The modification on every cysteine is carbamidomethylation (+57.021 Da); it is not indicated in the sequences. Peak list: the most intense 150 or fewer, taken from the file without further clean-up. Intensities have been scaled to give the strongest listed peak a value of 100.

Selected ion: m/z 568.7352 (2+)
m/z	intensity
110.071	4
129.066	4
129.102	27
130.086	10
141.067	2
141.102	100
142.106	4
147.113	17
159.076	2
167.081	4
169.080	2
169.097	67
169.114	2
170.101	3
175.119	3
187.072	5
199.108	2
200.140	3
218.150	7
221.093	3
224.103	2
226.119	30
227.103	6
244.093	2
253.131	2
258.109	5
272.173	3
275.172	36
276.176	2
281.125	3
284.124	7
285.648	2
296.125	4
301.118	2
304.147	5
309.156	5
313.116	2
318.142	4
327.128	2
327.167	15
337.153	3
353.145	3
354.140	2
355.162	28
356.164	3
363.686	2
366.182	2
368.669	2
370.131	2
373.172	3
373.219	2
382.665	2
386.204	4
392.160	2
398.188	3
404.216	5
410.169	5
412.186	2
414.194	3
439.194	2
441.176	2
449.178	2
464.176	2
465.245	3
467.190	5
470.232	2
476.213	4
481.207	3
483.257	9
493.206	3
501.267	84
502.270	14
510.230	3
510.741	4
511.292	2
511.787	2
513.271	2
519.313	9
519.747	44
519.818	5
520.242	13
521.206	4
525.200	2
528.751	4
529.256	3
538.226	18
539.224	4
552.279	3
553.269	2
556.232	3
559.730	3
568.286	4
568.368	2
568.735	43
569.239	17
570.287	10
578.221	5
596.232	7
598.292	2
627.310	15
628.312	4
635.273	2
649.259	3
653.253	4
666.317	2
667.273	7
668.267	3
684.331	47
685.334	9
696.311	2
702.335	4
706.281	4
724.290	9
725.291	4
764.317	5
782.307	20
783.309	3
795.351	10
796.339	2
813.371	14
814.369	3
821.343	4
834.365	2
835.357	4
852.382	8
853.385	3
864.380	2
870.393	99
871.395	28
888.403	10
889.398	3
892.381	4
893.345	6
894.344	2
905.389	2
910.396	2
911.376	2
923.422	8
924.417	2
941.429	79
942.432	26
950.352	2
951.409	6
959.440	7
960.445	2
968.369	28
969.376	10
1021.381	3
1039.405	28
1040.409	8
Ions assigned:
| m/z | ion |
|---|---|
| 147.11 | y1+ +K |
| 218.15 | y2+ +A |
| 275.17 | y3+ +G |
| 404.22 | y4+ +E |
| 501.27 | y5+ +P |
| 668.27 | y6+ +S(+79.97) |
| 782.31 | y8+ +GG |
| 968.37 | y10+ +GE |
| 1039.41 | y11+ +A |
| 169.10 | b2+ +PA |
| 226.12 | b3+ +G |
| 355.16 | b4+ +E |
| 412.19 | b5+ +G |
| 129.10 | y1-H2O+ |
| 130.09 | y1-NH3+ |
| 200.14 | y2-H2O+ |
| 386.20 | y4-H2O+ |
| 483.26 | y5-H2O+ |
| 285.65 | y6-H3PO4++ |
| 627.31 | y7-H3PO4+ |
| 354.14 | y7-H2O++ |
| 684.33 | y8-H3PO4+ |
| 813.37 | y9-H3PO4+ |
| 893.35 | y9-H2O+ |
| 870.39 | y10-H3PO4+ |
| 941.43 | y11-H3PO4+ |
| 337.15 | b4-H2O+ |
| 538.23 | b7-H3PO4+ |
| 635.27 | b8-H3PO4+ |
| 764.32 | b9-H3PO4+ |
| 821.34 | b10-H3PO4+ |
| 892.38 | b11-H3PO4+ |
| 141.10 | a2+ |
| 327.17 | a4+ |
| 519.75 | precursor-H3PO4++ |
| 559.73 | precursor-H2O++ |
| 568.74 | precursor++ |
| 129.07 | internal-AG |
| 159.08 | internal-GE-CO |
| 187.07 | internal-GE |
| 199.11 | internal-PE-CO |
| 227.10 | internal-PE |
| 244.09 | internal-GEG |
| 258.11 | internal-AGE |
| 284.12 | internal-PEG |
| 142.11 | a2+ M+1 |
| 170.10 | b2+ M+1 |
| 276.18 | y3+ M+1 |
| 356.16 | b4+ M+1 |
| 502.27 | y5+ M+1 |
| 539.22 | b7-H3PO4+ M+1 |
| 569.24 | precursor++ M+1 |
| 628.31 | y7-H3PO4+ M+1 |
| 685.33 | y8-H3PO4+ M+1 |
| 783.31 | y8+ M+1 |
| 814.37 | y9-H3PO4+ M+1 |
| 871.40 | y10-H3PO4+ M+1 |
| 894.34 | y9-H2O+ M+1 |
| 942.43 | y11-H3PO4+ M+1 |
| 969.38 | y10+ M+1 |
| 1040.41 | y11+ M+1 |
Putative IDs:
1. PAGEGGS(+79.97)PEGAK	0.99
Modifications: phosphorylation on S7 | Monoisotopic mass: 1135.4547 Da | Matched intensity: 77% | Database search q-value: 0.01 | Observed mass: 1135.456 Da | Residues the ladder does not order: none

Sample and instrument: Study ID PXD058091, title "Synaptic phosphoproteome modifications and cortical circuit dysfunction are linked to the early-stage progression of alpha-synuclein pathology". Source organism: Mus musculus. Experimental condition: strain: C57; material: sensorimotor cortex homogenate; treatment: alpha-synuclein preformed fibrils; time: 3 months post-injection; extract: phosphopeptide enrichment (PolyMAC). Proteins were proteolysed with trypsin. Instrument: Orbitrap Fusion Lumos; fragmentation: HCD.